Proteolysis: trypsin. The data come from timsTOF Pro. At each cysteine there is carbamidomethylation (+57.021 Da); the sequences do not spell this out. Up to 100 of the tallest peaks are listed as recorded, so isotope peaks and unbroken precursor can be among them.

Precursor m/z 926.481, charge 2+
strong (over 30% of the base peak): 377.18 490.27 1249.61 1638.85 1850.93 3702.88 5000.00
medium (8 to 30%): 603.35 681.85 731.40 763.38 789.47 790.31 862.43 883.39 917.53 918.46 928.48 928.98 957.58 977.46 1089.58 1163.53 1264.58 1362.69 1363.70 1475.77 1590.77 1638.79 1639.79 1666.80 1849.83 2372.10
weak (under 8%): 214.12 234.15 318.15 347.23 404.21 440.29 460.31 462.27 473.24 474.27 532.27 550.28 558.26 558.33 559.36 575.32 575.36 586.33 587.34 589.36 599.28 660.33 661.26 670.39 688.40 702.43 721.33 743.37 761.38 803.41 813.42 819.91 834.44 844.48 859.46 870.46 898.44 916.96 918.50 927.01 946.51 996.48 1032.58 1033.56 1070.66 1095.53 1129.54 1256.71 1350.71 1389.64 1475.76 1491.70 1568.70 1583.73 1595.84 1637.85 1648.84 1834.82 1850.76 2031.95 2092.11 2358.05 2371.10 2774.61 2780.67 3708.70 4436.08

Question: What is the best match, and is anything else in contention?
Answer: {"NVYLLCGDQSLELLSK": "near certain, 99%"}

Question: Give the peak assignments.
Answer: 214.12 (b2), 234.15 (y2), 347.23 (y3), 377.18 (b3), 460.31 (y4), 462.27 (a4), 473.24 (b4-NH3), 490.27 (b4), 575.36 (a5), 586.33 (b5-NH3), 589.36 (y5), 603.35 (b5), 681.85 (y12++), 702.43 (y6), 763.38 (b6), 789.47 (y7), 819.91 (y14++), 917.53 (y8), 1032.58 (y9), 1089.58 (y10), 1249.61 (y11), 1362.69 (y12), 1363.70 (y12 M+1), 1475.77 (y13), 1638.85 (y14)
Probable co-eluting peptide: LFVGGLTWDTTQEDLR, charge 2, m/z 925.97; its peaks: 474.27 (b5), 532.27 (y4), 660.33 (y5), 688.40 (b7), 761.38 (y6), 862.43 (y7), 1163.53 (y9), 1264.58 (y10), 1491.70 (y13), 1590.77 (y14)